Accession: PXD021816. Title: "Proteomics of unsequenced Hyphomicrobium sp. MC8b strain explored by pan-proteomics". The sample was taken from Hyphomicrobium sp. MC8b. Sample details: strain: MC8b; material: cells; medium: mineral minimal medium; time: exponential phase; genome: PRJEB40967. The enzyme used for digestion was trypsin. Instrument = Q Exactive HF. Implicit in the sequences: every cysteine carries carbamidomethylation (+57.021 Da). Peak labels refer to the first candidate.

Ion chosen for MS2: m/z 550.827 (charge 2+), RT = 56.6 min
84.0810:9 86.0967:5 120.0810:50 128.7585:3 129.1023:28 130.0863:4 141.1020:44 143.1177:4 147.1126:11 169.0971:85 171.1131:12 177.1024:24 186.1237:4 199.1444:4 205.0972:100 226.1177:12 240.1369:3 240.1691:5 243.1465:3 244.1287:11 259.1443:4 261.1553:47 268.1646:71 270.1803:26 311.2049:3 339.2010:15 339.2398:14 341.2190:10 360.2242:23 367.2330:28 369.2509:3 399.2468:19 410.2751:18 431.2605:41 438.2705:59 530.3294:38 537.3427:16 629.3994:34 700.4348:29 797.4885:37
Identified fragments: y(1) +K (147.1126), y(2) +N (261.1553), y(3) +V (360.2242), y(4) +A (431.2605), y(5) +V (530.3294), y(6) +V (629.3994), y(7) +A (700.4348), y(8) +P (797.4885), y(8)^2 (399.2468), b(2) +FG (205.0972), y(1)-H2O (129.1023), y(1)-NH3 (130.0863), y(2)-H2O (243.1465), y(2)-NH3 (244.1287), a(2) (177.1024), internal PA-CO (141.1020), internal AV-CO (143.1177), internal PA (169.0971), internal AV (171.1131), internal VV (199.1444), internal VPA (268.1646), internal AVV (270.1803), internal AVVA (341.2190), internal VPAV (367.2330), internal VVAV (369.2509), internal PAVVA (438.2705), internal PAVVAV (537.3427), imm(K-NH3) (84.0810), imm(F) (120.0810)
Rank 1: FGVPAVVAVNK
Chance of being right: 99%
Modifications: none | Monoisotopic mass: 1099.6390 Da | Matched intensity: 91% | Backbone bonds with an ion: 9 of 10 | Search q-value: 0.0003 | Observed mass: 1099.639 Da | Order not fixed by the main ion series: F1-G2